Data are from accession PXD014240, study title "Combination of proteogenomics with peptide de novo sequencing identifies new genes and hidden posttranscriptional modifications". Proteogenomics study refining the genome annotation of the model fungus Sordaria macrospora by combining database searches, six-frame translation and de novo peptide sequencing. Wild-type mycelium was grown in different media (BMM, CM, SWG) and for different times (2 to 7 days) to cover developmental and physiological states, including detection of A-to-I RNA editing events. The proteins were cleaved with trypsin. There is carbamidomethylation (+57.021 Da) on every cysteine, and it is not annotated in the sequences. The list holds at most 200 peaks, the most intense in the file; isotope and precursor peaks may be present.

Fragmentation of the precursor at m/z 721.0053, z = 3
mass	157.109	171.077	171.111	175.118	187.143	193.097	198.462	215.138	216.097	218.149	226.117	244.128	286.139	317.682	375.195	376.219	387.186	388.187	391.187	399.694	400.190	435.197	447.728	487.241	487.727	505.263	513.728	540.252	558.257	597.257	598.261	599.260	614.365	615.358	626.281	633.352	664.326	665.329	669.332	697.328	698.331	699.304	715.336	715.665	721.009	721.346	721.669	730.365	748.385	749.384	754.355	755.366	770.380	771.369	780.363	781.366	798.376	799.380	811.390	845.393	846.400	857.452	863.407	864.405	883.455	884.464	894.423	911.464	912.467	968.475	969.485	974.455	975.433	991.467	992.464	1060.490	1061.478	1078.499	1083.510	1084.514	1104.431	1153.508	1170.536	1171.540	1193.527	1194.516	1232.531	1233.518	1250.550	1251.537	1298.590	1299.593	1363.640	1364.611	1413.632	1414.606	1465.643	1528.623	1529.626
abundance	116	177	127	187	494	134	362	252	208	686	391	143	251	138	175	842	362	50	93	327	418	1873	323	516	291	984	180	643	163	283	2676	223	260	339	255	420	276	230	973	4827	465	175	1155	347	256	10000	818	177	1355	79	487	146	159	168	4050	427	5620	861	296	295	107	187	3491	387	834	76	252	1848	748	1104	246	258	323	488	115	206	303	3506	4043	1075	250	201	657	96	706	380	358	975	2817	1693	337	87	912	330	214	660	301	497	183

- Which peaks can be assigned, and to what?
  218.149  y2 +AK
376.219  y4 +GT
505.263  y5 +E
633.352  y6 +K
748.385  y7 +D
863.407  y8 +N[Deamidated]
991.467  y9 +Q
1078.499  y10 +S
1193.527  y11 +D
597.257  y11^2
1250.550  y12 +G
1363.640  y13 +L
435.197  b3 +RYD
598.261  b4 +Y
697.328  b5 +V
798.376  b6 +T
399.694  b6^2
911.464  b7 +L
968.475  b8 +G
1083.510  b9 +D
1170.536  b10 +S
1298.590  b11 +Q
1413.632  b12 +N[Deamidated]
1528.623  b13 +D
487.241  y5-H2O
244.128  y5-H2O^2
730.365  y7-H2O
845.393  y8-H2O
974.455  y9-NH3
487.727  y9-NH3^2
1060.490  y10-H2O
1061.478  y10-NH3
1232.531  y12-H2O
1233.518  y12-NH3
780.363  b6-H2O
391.187  b6-NH3^2
894.423  b7-NH3
447.728  b7-NH3^2
1153.508  b10-NH3
669.332  a5
770.380  a6
715.336  prec-NH3^3
721.009  prec^3
171.111  int. LG
187.143  int. TL-CO
215.138  int. TL
216.097  int. SQ
286.139  int. LGD
387.186  int. TLGD
388.187  int. TLGD 13C
599.260  b4 13C
698.331  b5 13C
715.665  prec-NH3^3 13C
749.384  y7 13C
781.366  b6-H2O 13C
799.380  b6 13C
846.400  y8-H2O 13C
864.405  y8 13C
912.467  b7 13C
969.485  b8 13C
992.464  y9 13C
1084.514  b9 13C
1171.540  b10 13C
1299.593  b11 13C
1529.626  b13 13C

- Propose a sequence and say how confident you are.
  RYDYVTLGDSQN[Deamidated]DKEGTAK (prob. 0.99)